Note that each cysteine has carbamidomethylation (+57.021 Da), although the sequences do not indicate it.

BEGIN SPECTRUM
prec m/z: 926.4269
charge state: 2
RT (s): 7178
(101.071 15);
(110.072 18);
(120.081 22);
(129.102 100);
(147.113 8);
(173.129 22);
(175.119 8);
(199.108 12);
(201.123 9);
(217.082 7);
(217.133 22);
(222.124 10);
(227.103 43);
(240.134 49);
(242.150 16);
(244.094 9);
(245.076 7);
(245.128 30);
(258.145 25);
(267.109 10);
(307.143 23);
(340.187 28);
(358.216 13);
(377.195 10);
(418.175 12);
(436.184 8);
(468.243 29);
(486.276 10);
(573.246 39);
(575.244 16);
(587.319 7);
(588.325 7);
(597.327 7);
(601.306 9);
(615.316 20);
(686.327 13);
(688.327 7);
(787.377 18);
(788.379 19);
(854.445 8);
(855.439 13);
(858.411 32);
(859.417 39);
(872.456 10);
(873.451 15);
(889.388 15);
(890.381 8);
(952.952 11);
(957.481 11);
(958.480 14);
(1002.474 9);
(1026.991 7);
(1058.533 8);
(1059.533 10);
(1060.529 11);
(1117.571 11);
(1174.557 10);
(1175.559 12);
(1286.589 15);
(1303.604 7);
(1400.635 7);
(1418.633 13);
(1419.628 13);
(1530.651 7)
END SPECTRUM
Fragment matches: 240.13 b3-H2O; 258.15 b3; 120.08 imm(F); 173.13 a2; 889.39 y7; 1286.59 y11-CH4SO; 377.20 y3; 201.12 b2; 1002.47 y8; 175.12 y1
Top candidate: TVGMLSNM[Oxidation]ISFYDMAR
Match confidence: strong
Alternative assignments: TVGM[Oxidation]LSNMISFYDMAR, very weak
Calculated monoisotopic mass: 1850.8365 Da
Precursor mass error: +1.5 ppm
Share of listed intensity explained: 17%
Cleavages seen: 6 of 15
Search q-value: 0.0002
Stretches of unproven order: T1-V2, M4-M8, S10-D13, M14-A15

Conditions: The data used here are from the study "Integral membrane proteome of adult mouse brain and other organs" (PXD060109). The material is from Mus musculus. Sample conditions: genotype: wild type; material: forebrain; extract: integral membrane fraction (carbonate-extracted); time: adult. The protease here was trypsin.